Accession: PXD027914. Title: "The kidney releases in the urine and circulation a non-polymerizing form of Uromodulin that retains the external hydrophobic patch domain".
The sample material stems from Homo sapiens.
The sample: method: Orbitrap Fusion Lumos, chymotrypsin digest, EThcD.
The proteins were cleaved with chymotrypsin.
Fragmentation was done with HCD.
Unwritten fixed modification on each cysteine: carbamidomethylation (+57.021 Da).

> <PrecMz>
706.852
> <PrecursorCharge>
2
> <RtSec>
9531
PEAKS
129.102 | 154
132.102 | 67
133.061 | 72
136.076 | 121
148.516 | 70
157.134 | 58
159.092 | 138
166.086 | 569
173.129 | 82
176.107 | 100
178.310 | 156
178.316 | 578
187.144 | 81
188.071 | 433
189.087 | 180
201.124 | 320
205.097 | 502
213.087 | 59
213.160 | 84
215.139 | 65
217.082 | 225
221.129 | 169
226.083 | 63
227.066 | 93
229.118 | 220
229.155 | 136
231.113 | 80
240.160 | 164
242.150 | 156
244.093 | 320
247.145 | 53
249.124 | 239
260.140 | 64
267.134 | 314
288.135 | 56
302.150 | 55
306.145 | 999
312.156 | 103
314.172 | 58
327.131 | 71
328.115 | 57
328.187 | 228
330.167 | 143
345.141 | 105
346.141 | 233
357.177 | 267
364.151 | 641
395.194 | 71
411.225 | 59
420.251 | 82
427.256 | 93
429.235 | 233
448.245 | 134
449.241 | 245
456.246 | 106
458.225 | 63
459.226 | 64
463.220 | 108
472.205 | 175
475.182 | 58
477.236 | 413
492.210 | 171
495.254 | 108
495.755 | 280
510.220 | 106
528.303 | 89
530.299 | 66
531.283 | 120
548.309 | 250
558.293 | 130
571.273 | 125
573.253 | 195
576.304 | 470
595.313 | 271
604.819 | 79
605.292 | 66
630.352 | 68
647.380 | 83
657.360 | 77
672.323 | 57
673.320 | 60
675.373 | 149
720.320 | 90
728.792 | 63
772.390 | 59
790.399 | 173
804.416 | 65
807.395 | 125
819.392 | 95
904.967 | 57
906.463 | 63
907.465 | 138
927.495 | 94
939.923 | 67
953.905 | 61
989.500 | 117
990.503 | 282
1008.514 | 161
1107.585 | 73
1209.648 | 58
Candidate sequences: {"FTDLVVDLQDTF": "99%"}
Modified residues: none | Calculated mass: 1411.6871 Da | Share of listed intensity explained: 41% | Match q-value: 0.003 | Protein match: Plasma serine protease inhibitor (SERPINA5, P05154) | Observed mass: 1411.689 Da | Residues the ladder does not order: F1-T2, Q9-D10
Labelled peaks: 166.086 [y1] | 267.134 [y2] | 510.220 [y4] | 249.124 [b2] | 364.151 [b3] | 477.236 [b4] | 576.304 [b5] | 675.373 [b6] | 790.399 [b7] | 492.210 [y4-H2O] | 605.292 [y5-H2O] | 720.320 [y6-H2O] | 819.392 [y7-H2O] | 231.113 [b2-H2O] | 346.141 [b3-H2O] | 459.226 [b4-H2O] | 558.293 [b5-H2O] | 657.360 [b6-H2O] | 772.390 [b7-H2O] | 221.129 [a2] | 449.241 [a4] | 548.309 [a5] | 647.380 [a6] | 312.156 [int TDL-H2O] | 314.172 [int VVD] | 327.131 [int QDT-H2O] | 328.187 [int DLV] | 330.167 [int TDL] | 345.141 [int QDT] | 357.177 [int DLQ] | 427.256 [int DLVV] | 429.235 [int TDLV] | 456.246 [int VDLQ] | 458.225 [int LQDT] | 472.205 [int DLQD]